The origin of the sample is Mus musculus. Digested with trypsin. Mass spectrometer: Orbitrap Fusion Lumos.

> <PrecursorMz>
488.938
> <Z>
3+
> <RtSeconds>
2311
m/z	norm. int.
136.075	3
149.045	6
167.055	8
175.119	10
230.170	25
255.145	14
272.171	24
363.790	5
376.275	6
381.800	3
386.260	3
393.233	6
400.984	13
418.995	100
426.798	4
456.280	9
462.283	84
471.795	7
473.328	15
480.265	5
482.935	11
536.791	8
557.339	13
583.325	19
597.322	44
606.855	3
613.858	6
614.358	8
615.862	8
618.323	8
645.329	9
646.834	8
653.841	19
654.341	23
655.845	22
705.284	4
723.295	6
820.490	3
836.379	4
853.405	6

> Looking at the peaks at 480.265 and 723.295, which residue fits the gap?
The gap is 243.030, which matches tyrosine (Y) with phosphorylation, residue mass 243.030.

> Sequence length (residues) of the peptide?
Its length is 7 residues.

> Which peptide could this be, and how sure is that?
[TMT6plex]-YSY[Phospho]LK[TMT6plex]PR
Probability: 99%

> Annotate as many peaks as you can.
597.322 -> b5^2, 230.170 -> whole tag, 272.171 -> y2, 255.145 -> y2-NH3, 482.935 -> precursor-H2O^3, 175.119 -> y1, 456.280 -> precursor-H3PO4^3, 536.791 -> y6^2, 393.233 -> b1, 723.295 -> b3, 480.265 -> b2, 705.284 -> b3-H2O, 836.379 -> b4, 136.075 -> imm. Y